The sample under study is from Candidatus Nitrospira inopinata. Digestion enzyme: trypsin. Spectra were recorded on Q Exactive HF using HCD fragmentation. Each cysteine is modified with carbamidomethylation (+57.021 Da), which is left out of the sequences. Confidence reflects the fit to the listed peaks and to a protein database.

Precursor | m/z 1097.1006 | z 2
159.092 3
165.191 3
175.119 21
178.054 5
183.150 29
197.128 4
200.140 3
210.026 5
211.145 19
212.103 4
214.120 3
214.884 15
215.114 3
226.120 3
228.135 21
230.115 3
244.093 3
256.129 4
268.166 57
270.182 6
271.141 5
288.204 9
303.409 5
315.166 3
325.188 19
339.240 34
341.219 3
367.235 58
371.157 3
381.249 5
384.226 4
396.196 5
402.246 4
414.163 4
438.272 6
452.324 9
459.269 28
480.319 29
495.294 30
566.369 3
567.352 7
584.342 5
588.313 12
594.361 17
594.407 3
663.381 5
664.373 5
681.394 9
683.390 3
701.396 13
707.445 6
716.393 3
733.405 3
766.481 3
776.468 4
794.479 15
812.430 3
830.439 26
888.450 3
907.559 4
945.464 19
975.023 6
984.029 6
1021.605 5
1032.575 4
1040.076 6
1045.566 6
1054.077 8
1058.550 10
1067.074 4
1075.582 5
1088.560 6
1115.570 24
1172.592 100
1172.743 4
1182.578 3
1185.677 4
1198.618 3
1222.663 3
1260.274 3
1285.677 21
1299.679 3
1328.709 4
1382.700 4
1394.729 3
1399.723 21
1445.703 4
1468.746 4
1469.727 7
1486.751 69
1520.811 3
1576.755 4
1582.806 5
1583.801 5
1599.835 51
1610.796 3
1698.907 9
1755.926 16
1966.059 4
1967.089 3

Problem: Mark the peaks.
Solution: y1 +R at 175.119; y2 +L at 288.204; y3 +N at 402.246; y4 +G at 459.269; y5 +E at 588.313; y6 +L at 701.396; y7 +E at 830.439; y8 +D at 945.464; y9 +L at 1058.550; y10 +G at 1115.570; y11 +G at 1172.592; y12 +I at 1285.677; y13 +N at 1399.723; y14 +S at 1486.751; y15 +I at 1599.835; y16 +V at 1698.907; y17 +G at 1755.926; y19 +PI at 1966.059; y20^2 +L at 1040.076; b2 +(+43.01)-AL at 228.135; b3 +P at 325.188; b4 +I at 438.272; b5 +G at 495.294; b6 +V at 594.361; b7 +I at 707.445; b8 +S at 794.479; b10 +NI at 1021.605; y6-H2O at 683.390; y7-H2O at 812.430; y13-NH3 at 1382.700; y14-H2O at 1468.746; y14-NH3 at 1469.727; y15-NH3 at 1582.806; y19-NH3^2 at 975.023; b8-H2O at 776.468; a2 at 200.140; a6 at 566.369; a8 at 766.481; int LP-CO at 183.150; int LP at 211.145; int PIG at 268.166; int IGV at 270.182; int ISN at 315.166; int IGGL at 341.219; int PIGV at 367.235; int LPIG at 381.249; int PIGVI at 480.319; int PIGVIS at 567.352; y15-NH3 M+1 at 1583.801

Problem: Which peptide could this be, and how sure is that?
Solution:
1) (+43.01)-ALPIGVISNIGGLDELEGNLR (90%)

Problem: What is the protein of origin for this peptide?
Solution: ATP-dependent protease ATPase subunit HslU (hslU, A0A0S4KRS9), residues 199 to 219.

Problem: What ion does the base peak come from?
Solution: The ion y11 accounts for m/z 1172.592: the last 11 residues (GGLDELEGNLR), charge 1+.

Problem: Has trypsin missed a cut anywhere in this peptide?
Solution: No site was missed.

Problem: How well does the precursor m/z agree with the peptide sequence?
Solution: Theoretical m/z = 1097.0973, thus error = +3.0 ppm.